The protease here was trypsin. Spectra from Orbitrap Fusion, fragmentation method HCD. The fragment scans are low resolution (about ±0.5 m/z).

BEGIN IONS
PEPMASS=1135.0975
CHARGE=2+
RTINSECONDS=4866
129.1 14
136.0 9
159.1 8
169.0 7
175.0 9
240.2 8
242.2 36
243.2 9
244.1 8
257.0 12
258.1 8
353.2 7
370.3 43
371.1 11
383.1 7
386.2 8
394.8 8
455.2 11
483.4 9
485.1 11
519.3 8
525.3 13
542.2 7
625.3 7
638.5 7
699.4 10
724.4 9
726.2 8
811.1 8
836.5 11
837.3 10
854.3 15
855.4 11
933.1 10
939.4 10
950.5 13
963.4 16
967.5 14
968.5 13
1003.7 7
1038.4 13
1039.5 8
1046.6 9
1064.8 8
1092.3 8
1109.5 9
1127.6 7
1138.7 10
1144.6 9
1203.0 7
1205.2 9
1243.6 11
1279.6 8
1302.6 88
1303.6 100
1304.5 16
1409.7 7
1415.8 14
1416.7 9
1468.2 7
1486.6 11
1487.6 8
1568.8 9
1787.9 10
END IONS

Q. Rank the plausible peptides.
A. {"LQQLGGGEAIPLEGREENIVF": "99%"}

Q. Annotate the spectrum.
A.
| m/z | ion |
|---|---|
| 242.2 | b2 |
| 353.2 | b3-17 |
| 370.3 | b3 |
| 371.1 | b3+i |
| 455.2 | a4 |
| 483.4 | b4 |
| 699.4 | y12-18^2 |
| 836.5 | b9-18 |
| 854.3 | b9 |
| 950.5 | b10-17 or y18^2 |
| 963.4 | y8 |
| 967.5 | b10 |
| 1046.6 | b11-18 |
| 1064.8 | b11 |
| 1092.3 | y9 |
| 1302.6 | y11 |
| 1415.8 | y12 |
| 1416.7 | y12+i |
| 1486.6 | y13 |
| 1487.6 | y13+i |

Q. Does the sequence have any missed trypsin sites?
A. Yes: after R15 (1 in all).

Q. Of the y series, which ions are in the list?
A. y8, y9, y11, y12 and y13.